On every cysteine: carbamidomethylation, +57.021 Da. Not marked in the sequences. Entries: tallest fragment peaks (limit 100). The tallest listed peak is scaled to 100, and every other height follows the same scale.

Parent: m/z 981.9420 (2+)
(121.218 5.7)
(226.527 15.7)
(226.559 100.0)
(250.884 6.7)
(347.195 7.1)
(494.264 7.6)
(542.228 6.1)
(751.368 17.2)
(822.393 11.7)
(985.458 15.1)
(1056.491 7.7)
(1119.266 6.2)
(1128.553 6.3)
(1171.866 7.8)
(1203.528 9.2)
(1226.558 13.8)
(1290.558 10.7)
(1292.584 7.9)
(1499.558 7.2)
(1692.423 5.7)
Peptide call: DGAGSATLSM(+15.99)AYAGAEFAEK, fairly confident, 90%
Modified residues: oxidation on M10 | Elemental formula: C83H127N21O32S | Monoisotopic mass: 1961.8677 Da | Precursor mass error: +0.9 ppm | Backbone bonds with an ion: 8 of 19 | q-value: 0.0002 | Source protein: Malate dehydrogenase (FOMPIDRAFT_1024432, S8FKK1) | Protein positions: 217-236 | Precursor neutral mass: 1961.869 Da | Residues whose order the peaks leave open: D1-L8, G14-E16, A18-K20
Marked peaks: 347.20 -> y3 | 494.26 -> y4 | 751.37 -> y7 | 822.39 -> y8 | 985.46 -> y9 | 1056.49 -> y10 | 1203.53 -> y11 | 1226.56 -> y12-CH4SO | 1290.56 -> y12

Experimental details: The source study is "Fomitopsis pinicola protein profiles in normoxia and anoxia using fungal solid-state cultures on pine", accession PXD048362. Sampled organism(s): Fomitopsis pinicola. Enzyme: trypsin. Measurements were performed with Orbitrap Exploris 480 as the instrument.